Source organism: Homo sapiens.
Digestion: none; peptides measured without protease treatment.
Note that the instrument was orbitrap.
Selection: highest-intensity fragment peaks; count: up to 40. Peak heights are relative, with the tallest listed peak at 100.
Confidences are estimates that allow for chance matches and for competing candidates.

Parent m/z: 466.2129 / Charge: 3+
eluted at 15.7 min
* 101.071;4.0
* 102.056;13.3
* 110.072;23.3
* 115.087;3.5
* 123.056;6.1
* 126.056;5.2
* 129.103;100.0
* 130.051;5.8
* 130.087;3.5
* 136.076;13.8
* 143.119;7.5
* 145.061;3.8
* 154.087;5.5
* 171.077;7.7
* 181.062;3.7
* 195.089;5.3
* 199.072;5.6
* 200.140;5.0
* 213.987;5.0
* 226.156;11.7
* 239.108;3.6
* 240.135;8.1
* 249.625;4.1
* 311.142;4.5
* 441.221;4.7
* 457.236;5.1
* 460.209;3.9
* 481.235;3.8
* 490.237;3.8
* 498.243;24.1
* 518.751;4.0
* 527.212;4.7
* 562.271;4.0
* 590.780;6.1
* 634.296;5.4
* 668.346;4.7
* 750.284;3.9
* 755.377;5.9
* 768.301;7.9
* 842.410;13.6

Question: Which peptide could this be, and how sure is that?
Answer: ESGSGHSSGLGHRE
Est. probability: 99%

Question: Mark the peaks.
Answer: a1 (102.056) | immonium H (110.072) | y1-H2O (130.051) | b2-H2O (199.072) | y4++ (249.625) | y3 (441.221) | precursor-H2O+++ (460.209) | y9-H2O++ (481.235) | y9++ (490.237) | y4 (498.243) | y10++ (518.751) | y11++ (562.271) | y12++ (590.780) | y13++ (634.296) | y6 (668.346) | y7 (755.377) | b9-H2O (768.301) | y8 (842.410)